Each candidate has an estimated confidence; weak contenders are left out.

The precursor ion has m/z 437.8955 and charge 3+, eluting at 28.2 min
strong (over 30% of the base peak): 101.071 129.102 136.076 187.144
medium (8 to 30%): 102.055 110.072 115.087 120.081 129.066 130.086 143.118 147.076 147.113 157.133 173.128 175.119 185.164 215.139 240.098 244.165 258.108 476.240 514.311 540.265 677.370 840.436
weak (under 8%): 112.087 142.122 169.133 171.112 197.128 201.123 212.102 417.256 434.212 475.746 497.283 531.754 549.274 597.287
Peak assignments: 101.071 = Q immonium | 102.055 = E immonium | 112.087 = R-NH3 immonium | 129.102 = y1-H2O | 130.086 = y1-NH3 | 136.076 = Y immonium | 147.113 = y1 | 187.144 = a2 | 197.128 = b2-H2O | 215.139 = b2 | 240.098 = internal EQ-H2O | 244.165 = y2 | 258.108 = internal EQ | 434.212 = internal YNR | 476.240 = y7-NH3++ | 497.283 = y4-NH3 | 514.311 = y4 | 540.265 = y8-H2O++ | 549.274 = y8++ | 677.370 = y5 | 840.436 = y6
Candidate sequences:
- TLEQYYNRPK (confidence 99%)
Theoretical neutral mass: 1310.6619 Da
Cleavages seen: 6 of 9
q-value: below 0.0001
Taxon: Phaeocystis antarctica
Precursor neutral mass: 1310.665 Da
Residues whose order the peaks leave open: T1-L2, E3-Q4, N7-R8

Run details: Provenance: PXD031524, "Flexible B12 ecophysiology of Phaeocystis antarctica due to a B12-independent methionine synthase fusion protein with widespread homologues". Sample from Phaeocystis antarctica. Proteins were subjected to digestion with trypsin. Instrument | Q Exactive.